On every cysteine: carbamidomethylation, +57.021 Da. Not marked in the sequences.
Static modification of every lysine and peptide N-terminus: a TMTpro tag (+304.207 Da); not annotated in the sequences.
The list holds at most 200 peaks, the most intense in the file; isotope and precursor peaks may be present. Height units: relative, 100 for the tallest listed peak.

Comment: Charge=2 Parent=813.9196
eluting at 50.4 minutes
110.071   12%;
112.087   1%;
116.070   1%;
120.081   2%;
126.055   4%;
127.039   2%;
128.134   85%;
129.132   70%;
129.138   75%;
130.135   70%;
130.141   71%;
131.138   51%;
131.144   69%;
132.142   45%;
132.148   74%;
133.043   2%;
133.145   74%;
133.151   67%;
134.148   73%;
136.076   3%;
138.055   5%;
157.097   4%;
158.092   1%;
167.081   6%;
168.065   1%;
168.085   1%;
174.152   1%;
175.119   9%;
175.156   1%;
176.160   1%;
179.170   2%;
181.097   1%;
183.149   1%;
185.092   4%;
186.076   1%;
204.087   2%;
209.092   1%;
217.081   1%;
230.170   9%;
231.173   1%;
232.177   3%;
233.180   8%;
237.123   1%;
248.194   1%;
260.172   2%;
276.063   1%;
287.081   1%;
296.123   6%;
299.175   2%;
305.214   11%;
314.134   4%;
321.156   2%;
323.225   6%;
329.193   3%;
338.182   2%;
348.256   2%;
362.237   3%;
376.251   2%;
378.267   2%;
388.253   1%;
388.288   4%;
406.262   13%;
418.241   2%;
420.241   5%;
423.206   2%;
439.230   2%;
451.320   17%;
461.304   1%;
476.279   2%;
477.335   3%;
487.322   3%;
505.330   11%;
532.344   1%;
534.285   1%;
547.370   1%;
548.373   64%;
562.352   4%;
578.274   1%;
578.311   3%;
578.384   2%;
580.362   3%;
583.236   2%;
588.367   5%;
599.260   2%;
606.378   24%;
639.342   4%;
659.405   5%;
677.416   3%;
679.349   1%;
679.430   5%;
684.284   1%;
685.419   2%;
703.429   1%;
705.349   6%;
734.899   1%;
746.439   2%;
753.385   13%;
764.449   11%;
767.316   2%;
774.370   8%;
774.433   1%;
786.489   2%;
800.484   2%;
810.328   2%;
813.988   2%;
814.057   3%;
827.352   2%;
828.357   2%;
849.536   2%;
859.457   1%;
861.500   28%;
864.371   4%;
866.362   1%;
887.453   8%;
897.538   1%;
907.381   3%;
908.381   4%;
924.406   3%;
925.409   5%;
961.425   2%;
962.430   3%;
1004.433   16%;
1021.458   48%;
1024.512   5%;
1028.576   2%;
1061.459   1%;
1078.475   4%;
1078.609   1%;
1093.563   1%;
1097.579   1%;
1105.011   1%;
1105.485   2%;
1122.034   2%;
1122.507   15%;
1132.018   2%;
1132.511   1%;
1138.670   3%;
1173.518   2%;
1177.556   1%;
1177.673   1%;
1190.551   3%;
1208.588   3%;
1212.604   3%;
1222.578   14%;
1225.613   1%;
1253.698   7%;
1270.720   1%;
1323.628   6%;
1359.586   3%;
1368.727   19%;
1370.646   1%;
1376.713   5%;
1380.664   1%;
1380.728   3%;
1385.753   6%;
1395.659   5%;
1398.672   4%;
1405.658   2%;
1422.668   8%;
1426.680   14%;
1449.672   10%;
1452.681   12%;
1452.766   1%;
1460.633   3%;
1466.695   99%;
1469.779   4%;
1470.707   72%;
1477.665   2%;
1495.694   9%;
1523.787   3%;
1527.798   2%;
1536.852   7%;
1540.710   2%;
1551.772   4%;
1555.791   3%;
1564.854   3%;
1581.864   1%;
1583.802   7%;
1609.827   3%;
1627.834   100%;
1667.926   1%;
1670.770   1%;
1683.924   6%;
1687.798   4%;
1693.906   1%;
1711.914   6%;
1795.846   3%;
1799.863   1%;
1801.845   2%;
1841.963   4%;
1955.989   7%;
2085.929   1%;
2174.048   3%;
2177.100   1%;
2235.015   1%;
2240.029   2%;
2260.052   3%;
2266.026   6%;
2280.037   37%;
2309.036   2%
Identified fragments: y1 +R 175.12, y2 +Y 338.18, y3 +T 439.23, y4 +C 599.26, y6 +PM 827.35, y7 +P 924.41, y8 +P 1021.46, y9 +T 1122.51, b1 +T 406.26, b2 +V 505.33, b3 +T 606.38, b4 +P 703.43, b5 +P 800.48, b6 +P 897.54, b7 +M 1028.58, y1-NH3 158.09, y2-NH3 321.16, y6-NH3 810.33, y7-NH3 907.38, y8-NH3 1004.43, y9-NH3 1105.49, b2-H2O 487.32, b3-H2O 588.37, b4-H2O 685.42, a1 378.27, a2 477.34, a3 578.38, imm R-NH3 112.09, imm C(cam) 133.04, imm Y 136.08, intact tag 305.21, tag reporter 128.13, tag reporter 129.13, tag reporter 129.14, tag reporter 130.14, tag reporter 130.14, tag reporter 131.14, tag reporter 131.14, tag reporter 132.14, tag reporter 132.15, tag reporter 133.15, tag reporter 133.15, tag reporter 134.15
Best match: TVTPPPMCTYR - near certain, 99%
Mods: only the fixed ones
Molecular formula: C65[13C]7H116N16[15N]2O20S2
Calculated mass: 1625.8230 Da
Precursor mass error: +1.0 ppm
Backbone bonds with an ion: 10 of 10
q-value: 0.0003
Observed mass: 1625.825 Da

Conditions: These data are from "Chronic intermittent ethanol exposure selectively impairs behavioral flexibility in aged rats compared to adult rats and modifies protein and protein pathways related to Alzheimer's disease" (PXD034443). The material is from Rattus norvegicus. Peptides were produced with trypsin as the protease. Instrument | Q Exactive HF.